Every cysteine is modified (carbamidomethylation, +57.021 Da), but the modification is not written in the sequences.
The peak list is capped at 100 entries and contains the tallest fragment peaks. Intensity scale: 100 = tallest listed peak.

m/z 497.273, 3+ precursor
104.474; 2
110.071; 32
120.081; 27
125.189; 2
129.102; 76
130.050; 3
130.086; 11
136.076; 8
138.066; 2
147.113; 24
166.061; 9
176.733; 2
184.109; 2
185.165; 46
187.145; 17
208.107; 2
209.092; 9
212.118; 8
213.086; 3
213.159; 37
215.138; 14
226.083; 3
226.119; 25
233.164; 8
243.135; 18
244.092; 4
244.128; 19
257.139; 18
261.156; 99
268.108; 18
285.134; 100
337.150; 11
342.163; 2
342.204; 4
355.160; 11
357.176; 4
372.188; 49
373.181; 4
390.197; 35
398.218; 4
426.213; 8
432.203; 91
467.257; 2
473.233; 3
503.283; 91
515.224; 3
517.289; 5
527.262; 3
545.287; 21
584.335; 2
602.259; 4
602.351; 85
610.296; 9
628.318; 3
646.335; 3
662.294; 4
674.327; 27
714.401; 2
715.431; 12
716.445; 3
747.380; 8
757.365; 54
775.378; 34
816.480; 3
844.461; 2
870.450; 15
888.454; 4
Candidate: FHFIETIVLENK, 99%
Modifications: none | Formula: C71H108N16O19 | Calculated monoisotopic mass: 1488.7977 Da | Intensity explained: 86% | Bond coverage: 10 of 11 | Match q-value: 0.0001 | Protein: Fructose-1,6-bisphosphatase class 1 (fbp, O25936) | Position in protein: 157-168
Assignments:
  110.071 Imm-H
  120.081 Imm-F
  129.102 y1-H2O
  130.086 y1-NH3
  147.113 y1
  185.165 internal-IV-CO
  187.145 internal-TI-CO
  213.159 internal-IV
  215.138 internal-TI
  226.083 internal-EN-H2O
  243.135 internal-IE
  244.092 internal-EN
  244.128 y2-NH3
  257.139 a2
  261.156 y2
  285.134 b2
  342.204 internal-VLE
  357.176 internal-LEN
  372.188 y3-H2O
  390.197 y3
  398.218 internal-HFI
  432.203 b3
  503.283 y4
  517.289 a4
  527.262 internal-HFIE
  545.287 b4
  584.335 y5-H2O
  602.351 y5
  646.335 a5
  674.327 b5
  715.431 y6
  747.380 a6
  757.365 b6-H2O
  775.378 b6
  816.480 y7
  870.450 b7-H2O
  888.454 b7

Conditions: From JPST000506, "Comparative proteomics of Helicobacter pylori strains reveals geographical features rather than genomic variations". Recorded for this sample: organism: Helicobacter pylori. Digestion protease: trypsin.